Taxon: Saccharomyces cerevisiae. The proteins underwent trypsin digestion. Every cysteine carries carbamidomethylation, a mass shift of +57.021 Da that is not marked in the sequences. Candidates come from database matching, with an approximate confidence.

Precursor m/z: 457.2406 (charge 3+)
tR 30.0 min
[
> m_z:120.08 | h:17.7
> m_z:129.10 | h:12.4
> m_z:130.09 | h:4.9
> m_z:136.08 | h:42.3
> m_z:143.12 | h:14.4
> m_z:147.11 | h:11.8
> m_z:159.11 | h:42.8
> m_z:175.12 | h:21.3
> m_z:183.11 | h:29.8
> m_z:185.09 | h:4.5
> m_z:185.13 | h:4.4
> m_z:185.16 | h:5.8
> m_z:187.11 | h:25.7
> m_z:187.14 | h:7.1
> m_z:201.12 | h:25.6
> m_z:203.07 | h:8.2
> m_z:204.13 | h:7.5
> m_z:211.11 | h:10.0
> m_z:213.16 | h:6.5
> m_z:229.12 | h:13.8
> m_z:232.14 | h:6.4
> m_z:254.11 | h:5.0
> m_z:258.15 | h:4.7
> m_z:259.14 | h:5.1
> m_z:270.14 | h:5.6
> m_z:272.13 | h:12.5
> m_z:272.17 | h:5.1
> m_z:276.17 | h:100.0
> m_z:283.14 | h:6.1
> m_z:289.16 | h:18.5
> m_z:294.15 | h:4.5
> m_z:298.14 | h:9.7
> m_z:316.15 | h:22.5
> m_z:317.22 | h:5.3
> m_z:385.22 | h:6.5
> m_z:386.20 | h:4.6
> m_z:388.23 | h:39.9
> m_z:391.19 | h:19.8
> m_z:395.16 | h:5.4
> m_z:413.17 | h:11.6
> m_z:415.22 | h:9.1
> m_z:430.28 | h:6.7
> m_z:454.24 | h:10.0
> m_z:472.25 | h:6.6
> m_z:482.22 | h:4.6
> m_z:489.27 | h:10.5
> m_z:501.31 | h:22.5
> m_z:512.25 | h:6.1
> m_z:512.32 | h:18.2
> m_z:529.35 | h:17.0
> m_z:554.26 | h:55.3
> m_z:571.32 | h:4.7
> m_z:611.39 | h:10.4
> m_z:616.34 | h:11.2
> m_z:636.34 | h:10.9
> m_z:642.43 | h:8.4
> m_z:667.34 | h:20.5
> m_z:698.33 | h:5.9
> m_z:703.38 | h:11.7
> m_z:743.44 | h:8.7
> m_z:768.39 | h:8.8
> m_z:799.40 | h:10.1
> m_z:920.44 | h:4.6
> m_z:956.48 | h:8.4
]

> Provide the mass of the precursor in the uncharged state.
In daltons, 1368.700, from (m/z − 1.00728) × 3.

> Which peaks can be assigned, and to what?
147.11,y1 +K
204.13,y2 +G
317.22,y3 +I
159.11,y3^2+
489.27,y5 +GD
636.34,y6 +F
799.40,y7 +Y
472.25,b5
571.32,b6 +V
129.10,y1-H2O
130.09,y1-NH3
187.11,y2-NH3
415.22,y4-NH3
391.19,y7-H2O^2+
454.24,b5-H2O
920.44,b9-H2O
386.20,internal GQTV
120.08,imm. F
136.08,imm. Y

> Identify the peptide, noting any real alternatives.
KGGQTVYFGDIGK, almost certain, 99%

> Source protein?
Protein SNQ2 (SNQ2, P32568), residues 1069 to 1081.

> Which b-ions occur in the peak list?
b5 and b6.

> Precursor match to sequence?
The theoretical m/z is 457.2419, which gives an error of -2.8 ppm.